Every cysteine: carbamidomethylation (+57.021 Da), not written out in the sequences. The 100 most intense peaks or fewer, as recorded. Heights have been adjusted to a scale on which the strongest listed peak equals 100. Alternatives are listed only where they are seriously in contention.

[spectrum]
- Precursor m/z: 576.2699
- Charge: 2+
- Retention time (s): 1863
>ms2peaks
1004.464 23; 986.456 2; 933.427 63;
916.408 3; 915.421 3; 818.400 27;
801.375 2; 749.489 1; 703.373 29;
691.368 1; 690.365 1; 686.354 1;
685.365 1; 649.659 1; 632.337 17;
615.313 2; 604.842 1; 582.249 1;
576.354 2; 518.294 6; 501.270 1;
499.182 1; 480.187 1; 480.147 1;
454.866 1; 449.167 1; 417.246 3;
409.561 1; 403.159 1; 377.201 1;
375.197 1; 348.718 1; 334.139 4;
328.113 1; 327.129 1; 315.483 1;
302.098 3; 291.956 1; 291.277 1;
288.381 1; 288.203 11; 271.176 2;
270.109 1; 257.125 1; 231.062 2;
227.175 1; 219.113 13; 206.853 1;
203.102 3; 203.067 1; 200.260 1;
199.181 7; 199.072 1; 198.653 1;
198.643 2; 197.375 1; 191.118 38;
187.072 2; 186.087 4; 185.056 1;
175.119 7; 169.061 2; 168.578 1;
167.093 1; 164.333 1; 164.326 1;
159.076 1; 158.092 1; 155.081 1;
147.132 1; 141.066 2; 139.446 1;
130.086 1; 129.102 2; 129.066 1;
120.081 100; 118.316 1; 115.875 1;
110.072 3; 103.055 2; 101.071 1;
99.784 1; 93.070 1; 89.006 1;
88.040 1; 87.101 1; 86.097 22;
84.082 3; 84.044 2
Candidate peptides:
1. FADDANTEIR (almost certain, 99%)
Modified residues: none; Formula: C48H74N14O19; Calculated monoisotopic mass: 1150.5255 Da; Share of listed intensity explained: 88%; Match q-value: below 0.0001; Order not shown by the fragments: none
Peak assignments: 120.081: Imm-F | 933.427: y8 | 191.118: a2 | 703.373: y6 | 818.400: y7 | 1004.464: y9 | 86.097: Imm-L/I | 632.337: y5 | 219.113: b2 | 288.203: y2 | 175.119: y1 | 518.294: y4 | 334.139: b3 | 186.087: int(AN) | 302.098: int(ADD) | 916.408: y8-NH3 | 417.246: y3 | 915.421: y8-H2O | 986.456: y9-H2O | 84.044: Imm-E-H2O | 801.375: y7-NH3 | 231.062: int(DD) | 187.072: int(AD) | 271.176: y2-NH3 | 615.313: y5-NH3 | 159.076: int(AD-CO) | 449.167: b4 | 685.365: y6-H2O | 501.270: y4-NH3 | 87.101: Imm-L/I iso1 | 158.092: y1-NH3 | 88.040: Imm-D | 203.067: int(DD-CO)

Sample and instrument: Origin (species): Schistosoma mansoni. Sample details: material: esophageal fragment; time: adult, 45 days after mouse infection. Digestion enzyme: trypsin.